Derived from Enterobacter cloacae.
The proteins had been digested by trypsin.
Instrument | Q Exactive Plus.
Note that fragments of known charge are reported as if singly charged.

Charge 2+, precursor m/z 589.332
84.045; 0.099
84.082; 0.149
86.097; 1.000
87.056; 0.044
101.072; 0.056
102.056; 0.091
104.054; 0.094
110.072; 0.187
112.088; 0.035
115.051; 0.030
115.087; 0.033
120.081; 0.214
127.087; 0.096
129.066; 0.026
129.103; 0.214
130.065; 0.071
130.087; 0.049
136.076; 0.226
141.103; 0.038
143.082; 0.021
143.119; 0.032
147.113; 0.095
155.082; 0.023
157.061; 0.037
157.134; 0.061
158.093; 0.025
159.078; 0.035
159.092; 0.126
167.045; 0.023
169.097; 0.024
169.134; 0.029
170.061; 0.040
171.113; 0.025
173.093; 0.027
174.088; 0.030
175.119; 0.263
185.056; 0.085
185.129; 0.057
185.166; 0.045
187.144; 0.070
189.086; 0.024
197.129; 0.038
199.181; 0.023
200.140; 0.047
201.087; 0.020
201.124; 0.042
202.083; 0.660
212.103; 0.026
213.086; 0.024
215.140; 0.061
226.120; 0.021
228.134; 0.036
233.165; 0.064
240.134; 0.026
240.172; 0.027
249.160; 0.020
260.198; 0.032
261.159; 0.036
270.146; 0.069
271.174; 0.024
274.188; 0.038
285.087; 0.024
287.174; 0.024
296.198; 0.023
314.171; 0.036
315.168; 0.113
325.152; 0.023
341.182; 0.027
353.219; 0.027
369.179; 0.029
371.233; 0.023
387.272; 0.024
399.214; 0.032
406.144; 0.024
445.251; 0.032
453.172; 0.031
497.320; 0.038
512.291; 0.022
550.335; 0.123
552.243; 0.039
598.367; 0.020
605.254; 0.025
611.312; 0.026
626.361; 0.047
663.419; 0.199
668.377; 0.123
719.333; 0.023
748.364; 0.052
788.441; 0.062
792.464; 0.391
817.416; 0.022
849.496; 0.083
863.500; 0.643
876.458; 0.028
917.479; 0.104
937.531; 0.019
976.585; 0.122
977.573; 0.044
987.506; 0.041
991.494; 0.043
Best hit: SNIAEIYLVR
ID confidence: 0.50
Other candidates: SNLAEIYLVR [0.50]
Precursor neutral mass: 1176.649 Da
Ion assignments under the best match:
ion	m/z
imm. E-H2O	84.05
imm. L/I	86.10
imm. N	87.06
imm. E	102.06
imm. R-NH3	112.09
imm. Y	136.08
int. IA-CO	157.13
y1-NH3	158.09
int. AE-CO	173.09
a2	174.09
y1	175.12
b2-NH3	185.06
int. IA	185.13
int. NI-CO	200.14
int. AE	201.09
b2	202.08
int. NI	228.13
y2	274.19
a3	287.17
int. IAE	314.17
b3	315.17
b4-NH3	369.18
y3	387.27
y4	550.34
y5	663.42
y6	792.46
y7	863.50
y8	976.59